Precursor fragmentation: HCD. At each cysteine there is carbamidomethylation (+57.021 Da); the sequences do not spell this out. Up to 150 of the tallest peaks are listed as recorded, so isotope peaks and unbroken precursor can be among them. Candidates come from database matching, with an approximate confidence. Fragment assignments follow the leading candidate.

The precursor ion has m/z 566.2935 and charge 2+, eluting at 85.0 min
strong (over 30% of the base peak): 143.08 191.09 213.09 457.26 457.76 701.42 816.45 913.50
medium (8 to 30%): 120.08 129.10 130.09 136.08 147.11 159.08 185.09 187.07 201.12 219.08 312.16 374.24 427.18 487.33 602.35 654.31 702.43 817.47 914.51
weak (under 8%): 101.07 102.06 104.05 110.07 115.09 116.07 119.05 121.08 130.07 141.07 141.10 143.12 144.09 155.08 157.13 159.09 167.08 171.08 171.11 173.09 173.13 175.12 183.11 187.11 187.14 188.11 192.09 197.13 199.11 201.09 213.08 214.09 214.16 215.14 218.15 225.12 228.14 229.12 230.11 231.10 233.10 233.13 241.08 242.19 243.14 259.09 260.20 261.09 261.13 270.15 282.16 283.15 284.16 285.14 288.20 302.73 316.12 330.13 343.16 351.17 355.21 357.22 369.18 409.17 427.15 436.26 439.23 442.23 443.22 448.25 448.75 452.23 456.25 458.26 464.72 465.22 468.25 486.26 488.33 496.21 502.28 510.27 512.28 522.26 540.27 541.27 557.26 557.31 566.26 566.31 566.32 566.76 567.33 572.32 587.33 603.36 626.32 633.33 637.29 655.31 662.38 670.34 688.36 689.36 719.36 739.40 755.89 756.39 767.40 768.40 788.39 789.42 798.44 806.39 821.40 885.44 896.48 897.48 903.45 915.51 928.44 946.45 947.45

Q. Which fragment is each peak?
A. 147.11 = y1 +K; 260.20 = y2 +L; 374.24 = y3 +N; 487.33 = y4 +L; 602.35 = y5 +N(+0.98); 701.42 = y6 +V; 816.45 = y7 +D; 913.50 = y8 +P; 457.26 = y8^2; 219.08 = b2 +SM; 129.10 = y1-18; 130.09 = y1-17; 242.19 = y2-18; 357.22 = y3-17; 798.44 = y7-18; 896.48 = y8-17; 448.25 = y8-18^2; 191.09 = a2; 185.09 = internal PD-28; 201.12 = internal N(+0.98)L-28; 213.09 = internal PD; 228.14 = internal LN; 229.12 = internal N(+0.98)L; 312.16 = internal PDV; 330.13 = internal DVN(+0.98); 343.16 = internal N(+0.98)LN; 427.18 = internal PDVN(+0.98); 442.23 = internal VN(+0.98)LN; 443.22 = internal DVN(+0.98)L; 456.25 = internal N(+0.98)LNL; 540.27 = internal PDVN(+0.98)L; 654.31 = internal PDVN(+0.98)LN; 104.05 = M immonium; 192.09 = a2 13C; 214.09 = internal PD 13C; 448.75 = y8-18^2 13C; 457.76 = y8^2 13C; 458.26 = y8^2 13C2; 488.33 = y4 13C; 541.27 = internal PDVN(+0.98)L 13C; 603.36 = y5 13C; 655.31 = internal PDVN(+0.98)LN 13C; 702.43 = y6 13C; 897.48 = y8-17 13C; 914.51 = y8 13C; 915.51 = y8 13C2

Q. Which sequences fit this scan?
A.
#1 SMPDVN(+0.98)LNLK: 0.99

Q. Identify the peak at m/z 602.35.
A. The peak at m/z 602.35 comes from y5, that is, the last 5 residues (NLNLK), charge 1+.